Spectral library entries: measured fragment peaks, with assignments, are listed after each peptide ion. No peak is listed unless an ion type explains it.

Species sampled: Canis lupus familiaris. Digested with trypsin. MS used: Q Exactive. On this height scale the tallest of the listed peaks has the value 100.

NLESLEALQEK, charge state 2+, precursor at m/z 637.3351
m/z 101.071 (4) Q immonium
m/z 102.055 (9) E immonium
m/z 129.102 (7) y1-H2O
m/z 130.086 (4) y1-NH3
m/z 147.112 (8) y1
m/z 157.133 (3) internal AL-CO
m/z 173.128 (6) internal SL-CO
m/z 183.112 (20) internal SL-H2O
m/z 185.128 (3) internal AL
m/z 199.072 (3) internal ES-H2O
m/z 200.139 (100) a2
m/z 201.086 (3) internal EA
m/z 201.123 (9) internal SL
m/z 211.107 (12) b2-NH3
m/z 215.138 (4) internal LE-CO
m/z 217.081 (3) internal ES
m/z 225.122 (2) internal LE-H2O
m/z 228.133 (35) b2
m/z 240.097 (2) internal QE-H2O
m/z 242.149 (6) internal LQ
m/z 243.133 (7) internal LE
m/z 258.109 (5) internal QE
m/z 258.144 (6) y2-H2O
m/z 276.155 (6) y2
m/z 312.154 (6) internal LES-H2O
m/z 313.187 (3) internal ALQ
m/z 314.168 (6) internal LEA
m/z 330.165 (7) internal LES
m/z 339.165 (3) b3-H2O
m/z 340.149 (6) b3-NH3
m/z 357.176 (14) b3
m/z 371.191 (2) internal LQE
m/z 386.203 (10) y3-H2O
m/z 387.185 (14) y3-NH3
m/z 401.201 (8) internal SLEA
m/z 404.213 (12) y3
m/z 426.195 (3) b4-H2O
m/z 442.230 (3) internal EALQ
m/z 444.207 (2) b4
m/z 459.208 (2) internal ESLE
m/z 517.297 (13) y4
m/z 588.333 (16) y5
m/z 699.368 (4) y6-H2O
m/z 717.376 (17) y6
m/z 830.460 (7) y7
m/z 900.472 (2) y8-NH3
m/z 917.491 (22) y8
m/z 1028.522 (5) y9-H2O
m/z 1046.533 (21) y9
P(correct): 99%

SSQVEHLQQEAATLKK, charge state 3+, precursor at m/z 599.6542
m/z 129.102 (100) y1-H2O
m/z 130.086 (27) y1-NH3
m/z 147.076 (23) a2
m/z 147.112 (44) y1
m/z 157.060 (10) b2-H2O
m/z 175.070 (32) b2
m/z 275.207 (31) y2
m/z 285.116 (12) b3-H2O
m/z 560.374 (20) y5
m/z 698.375 (17) y12²⁺
m/z 747.913 (22) y13²⁺
m/z 760.454 (22) y7
m/z 888.503 (18) y8
P(correct): 99%

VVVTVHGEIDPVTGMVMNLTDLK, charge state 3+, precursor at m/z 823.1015
m/z 171.149 (24) a2
m/z 173.128 (8) internal VT-CO
m/z 199.144 (31) b2
m/z 201.123 (9) internal VT
m/z 228.133 (7) internal NL
m/z 243.134 (9) internal EI
m/z 260.196 (16) y2
m/z 290.115 (11) internal TGM
m/z 381.250 (9) b4-H2O
m/z 476.270 (20) y4
m/z 589.356 (12) y5
m/z 703.395 (20) y6
m/z 821.445 (26) b8
m/z 834.439 (56) y7
m/z 933.503 (42) y8
m/z 934.525 (33) b9
m/z 1049.563 (100) b10
m/z 1121.567 (26) y10
m/z 1222.617 (35) y11
P(correct): 99%

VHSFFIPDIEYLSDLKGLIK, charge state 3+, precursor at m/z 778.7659
m/z 173.128 (8) internal LS-CO
m/z 185.092 (11) internal PD-CO
m/z 201.123 (14) internal LS
m/z 207.112 (21) internal SF-CO
m/z 209.139 (18) a2
m/z 213.087 (75) internal PD
m/z 225.098 (10) internal HS
m/z 227.174 (7) internal LI
m/z 229.118 (4) internal DI
m/z 235.108 (41) internal SF
m/z 237.135 (94) b2
m/z 243.133 (12) internal IE
m/z 260.196 (10) y2
m/z 295.145 (6) internal FF
m/z 298.142 (5) internal LSD-H2O
m/z 306.155 (11) b3-H2O
m/z 316.150 (8) internal LSD
m/z 324.168 (27) b3
m/z 326.170 (27) internal IPD
m/z 358.160 (7) internal DIE
m/z 372.168 (6) internal HSF
m/z 382.178 (47) internal SFF
m/z 406.196 (6) internal IEY
m/z 408.228 (6) internal FFI
m/z 412.292 (15) y4-H2O
m/z 430.303 (37) y4
m/z 437.272 (5) y8²⁺
m/z 437.777 (5) y8²⁺ M+1
m/z 453.224 (11) b4-H2O
m/z 455.214 (28) internal PDIE
m/z 471.233 (11) b4
m/z 495.258 (10) internal SFFI
m/z 519.238 (13) internal HSFF
m/z 558.403 (24) y5
m/z 575.347 (10) y10²⁺
m/z 590.307 (16) a5
m/z 600.292 (7) b5-H2O
m/z 618.299 (49) b5
m/z 671.483 (29) y6
m/z 703.391 (12) a6
m/z 713.375 (24) b6-H2O
m/z 731.386 (100) b6
m/z 786.507 (16) y7
m/z 802.447 (15) y14²⁺
m/z 802.954 (19) y14²⁺ M+1
m/z 873.540 (78) y8
m/z 925.463 (16) b8-H2O
m/z 943.466 (34) b8
m/z 986.620 (49) y9
m/z 1056.553 (10) b9
m/z 1149.694 (43) y10
m/z 1185.589 (26) b10
m/z 1260.718 (8) y11-H2O
m/z 1278.719 (19) y11
m/z 1279.730 (19) y11 M+1
m/z 1391.826 (9) y12
m/z 1603.892 (43) y14
P(correct): 99%